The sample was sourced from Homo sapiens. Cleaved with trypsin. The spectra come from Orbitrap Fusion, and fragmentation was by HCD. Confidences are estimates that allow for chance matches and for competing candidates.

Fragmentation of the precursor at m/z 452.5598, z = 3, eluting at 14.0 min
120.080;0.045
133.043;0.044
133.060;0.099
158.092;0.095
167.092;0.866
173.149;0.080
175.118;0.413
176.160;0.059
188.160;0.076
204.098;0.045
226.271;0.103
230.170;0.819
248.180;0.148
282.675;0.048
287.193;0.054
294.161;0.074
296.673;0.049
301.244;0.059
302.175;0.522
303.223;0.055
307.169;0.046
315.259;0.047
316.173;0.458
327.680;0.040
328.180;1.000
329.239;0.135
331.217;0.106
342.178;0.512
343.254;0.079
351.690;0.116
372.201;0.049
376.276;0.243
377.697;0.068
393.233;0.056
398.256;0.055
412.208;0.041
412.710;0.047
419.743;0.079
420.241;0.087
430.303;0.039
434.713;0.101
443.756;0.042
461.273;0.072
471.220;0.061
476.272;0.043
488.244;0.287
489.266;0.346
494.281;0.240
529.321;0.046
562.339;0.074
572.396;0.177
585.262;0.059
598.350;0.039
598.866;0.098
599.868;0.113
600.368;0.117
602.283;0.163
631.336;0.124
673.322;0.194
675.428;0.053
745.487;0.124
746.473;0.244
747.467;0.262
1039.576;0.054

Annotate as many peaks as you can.
175.118: y1 +R
488.244: y4 +PSE
602.283: y5 +N
673.322: y6 +A
329.239: b1 +[TMT6plex]-V
489.266: b2 +C[Carbamidomethyl]
342.178: b3++ +H[Carbamidomethyl]
377.697: b4++ +A
434.713: b5++ +N
158.092: y1-NH3
471.220: y4-NH3
585.262: y5-NH3
301.244: a1
461.273: a2
133.043: imm(C(cam))
230.170: cleaved tag

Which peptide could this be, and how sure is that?
#1 [TMT6plex]-VC[Carbamidomethyl]H[Carbamidomethyl]ANPSER - 0.90

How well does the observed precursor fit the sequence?
Compared with the calculated m/z (452.5611), the error amounts to -2.9 ppm.

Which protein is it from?
Coatomer subunit beta (COPB1, P53618), residues 234 to 242.